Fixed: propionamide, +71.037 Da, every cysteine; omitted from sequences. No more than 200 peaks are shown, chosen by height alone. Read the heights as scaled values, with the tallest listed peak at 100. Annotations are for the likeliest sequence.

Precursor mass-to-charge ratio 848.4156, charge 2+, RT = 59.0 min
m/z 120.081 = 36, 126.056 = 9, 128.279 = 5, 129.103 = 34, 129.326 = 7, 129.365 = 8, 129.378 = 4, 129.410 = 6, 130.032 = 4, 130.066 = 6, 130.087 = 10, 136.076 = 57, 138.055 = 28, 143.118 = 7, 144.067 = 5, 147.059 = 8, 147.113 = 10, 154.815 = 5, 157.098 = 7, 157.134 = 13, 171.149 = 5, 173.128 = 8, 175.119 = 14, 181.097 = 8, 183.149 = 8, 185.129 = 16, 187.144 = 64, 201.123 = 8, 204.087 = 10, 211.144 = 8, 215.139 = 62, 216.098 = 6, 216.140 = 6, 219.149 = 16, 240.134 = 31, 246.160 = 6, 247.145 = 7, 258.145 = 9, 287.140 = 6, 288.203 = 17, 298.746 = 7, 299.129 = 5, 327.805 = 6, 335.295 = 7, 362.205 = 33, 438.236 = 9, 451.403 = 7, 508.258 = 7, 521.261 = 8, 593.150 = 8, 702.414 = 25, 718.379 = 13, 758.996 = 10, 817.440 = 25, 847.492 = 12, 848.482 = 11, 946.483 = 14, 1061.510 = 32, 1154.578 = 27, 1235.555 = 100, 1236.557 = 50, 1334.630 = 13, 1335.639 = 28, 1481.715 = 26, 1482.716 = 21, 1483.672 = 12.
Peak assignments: [(175.12, "y1"), (288.20, "y2"), (702.41, "y6"), (817.44, "y7"), (946.48, "y8"), (1061.51, "y9"), (1235.56, "y10"), (1334.63, "y11"), (215.14, "b2"), (362.21, "b3"), (187.14, "a2"), (219.15, "internal-FV-CO"), (247.15, "internal-FV"), (120.08, "imm(F)"), (216.14, "b2 isotope"), (1236.56, "y10 isotope")]
Putative peptide: TIFVCDEDATLELR
Reliability: near certain
Precursor error: -1.1 ppm
Backbone bonds with an ion: 9 of 13
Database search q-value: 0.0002
Taxon: Homo sapiens
Neutral mass: 1694.817 Da
Residues whose order the peaks leave open: T1-I2, A9-E12

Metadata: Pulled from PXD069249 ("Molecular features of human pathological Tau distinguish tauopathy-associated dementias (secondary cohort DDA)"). Material from Homo sapiens was analysed. Brain homogenised, sarkosyl-insoluble fraction isolated, FASP digestion with trypsin, C18 desalting; nanoLC (120 min gradient, C18) on Q Exactive, label-free DDA with HCD. Conditions of this sample: material: brain tissue, Brodmann area 39; extract: sarkosyl-insoluble fraction; clinical group: progressive supranuclear palsy. Digestion: trypsin. Acquisition details: instrument Q Exactive HF, fragmentation HCD.